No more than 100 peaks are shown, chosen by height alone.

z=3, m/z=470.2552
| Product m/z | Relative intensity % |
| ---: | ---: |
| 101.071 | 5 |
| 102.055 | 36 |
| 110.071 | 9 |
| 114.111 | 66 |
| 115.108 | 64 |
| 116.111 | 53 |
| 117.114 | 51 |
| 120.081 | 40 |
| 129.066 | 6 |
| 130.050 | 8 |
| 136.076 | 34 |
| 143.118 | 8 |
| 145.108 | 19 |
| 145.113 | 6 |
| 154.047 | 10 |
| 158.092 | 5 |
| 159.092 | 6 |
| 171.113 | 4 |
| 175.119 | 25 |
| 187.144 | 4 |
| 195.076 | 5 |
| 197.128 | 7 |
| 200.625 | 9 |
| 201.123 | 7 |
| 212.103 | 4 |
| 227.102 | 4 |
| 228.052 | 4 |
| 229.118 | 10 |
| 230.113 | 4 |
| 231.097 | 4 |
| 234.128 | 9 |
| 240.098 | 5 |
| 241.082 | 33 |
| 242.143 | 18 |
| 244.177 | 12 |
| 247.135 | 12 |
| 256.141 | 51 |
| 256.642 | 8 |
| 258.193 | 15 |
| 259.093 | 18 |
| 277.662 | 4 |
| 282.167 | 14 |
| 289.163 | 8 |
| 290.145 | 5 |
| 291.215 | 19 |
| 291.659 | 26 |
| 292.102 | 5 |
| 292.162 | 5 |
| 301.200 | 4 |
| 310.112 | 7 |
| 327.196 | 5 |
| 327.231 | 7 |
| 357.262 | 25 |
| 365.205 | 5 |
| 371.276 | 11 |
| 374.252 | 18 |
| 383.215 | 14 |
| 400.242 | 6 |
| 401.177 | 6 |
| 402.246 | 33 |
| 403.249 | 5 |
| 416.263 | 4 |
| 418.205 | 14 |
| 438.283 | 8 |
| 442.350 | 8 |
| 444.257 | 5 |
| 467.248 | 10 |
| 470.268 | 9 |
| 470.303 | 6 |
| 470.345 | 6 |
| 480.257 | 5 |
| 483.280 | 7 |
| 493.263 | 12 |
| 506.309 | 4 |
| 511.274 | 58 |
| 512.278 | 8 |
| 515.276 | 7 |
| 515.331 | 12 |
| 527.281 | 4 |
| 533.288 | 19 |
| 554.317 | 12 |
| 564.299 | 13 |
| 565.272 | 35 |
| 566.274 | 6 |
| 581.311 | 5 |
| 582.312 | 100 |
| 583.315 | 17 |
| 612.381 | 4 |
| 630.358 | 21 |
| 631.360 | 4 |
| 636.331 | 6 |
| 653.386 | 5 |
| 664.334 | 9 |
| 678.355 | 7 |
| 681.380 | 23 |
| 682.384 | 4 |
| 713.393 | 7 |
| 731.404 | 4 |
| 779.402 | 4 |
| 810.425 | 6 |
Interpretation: (itraq4)-SGIIDTLFQDR
How sure: 0.99
Other contenders: none in contention
Mods: an iTRAQ 4-plex tag on the N-terminus
Backbone bonds with an ion: 9 of 10
Observed mass: 1407.744 Da
Order taken from the database: S1-G2
Fragment ions: 101.071 [imm(Q)]; 114.111 [tag reporter]; 115.108 [tag reporter]; 116.111 [tag reporter]; 117.114 [tag reporter]; 120.081 [imm(F)]; 145.108 [intact tag]; 158.092 [y1-17]; 175.119 [y1]; 289.163 [b2]; 290.145 [y2]; 374.252 [a3]; 401.177 [y3-17]; 402.246 [b3]; 403.249 [b3 M+1]; 418.205 [y3]; 515.331 [b4]; 565.272 [y4]; 566.274 [y4 M+1]; 630.358 [b5]; 631.360 [b5 M+1]; 678.355 [y5]; 713.393 [b6-18]; 731.404 [b6]; 779.402 [y6]

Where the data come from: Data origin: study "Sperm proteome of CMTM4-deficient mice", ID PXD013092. The sample is from Mus musculus. Conditions of this sample: material: sperm; itraq mix: Cmtm4 knockout and wild type. The peptides result from digestion with trypsin. Instrument | Q Exactive.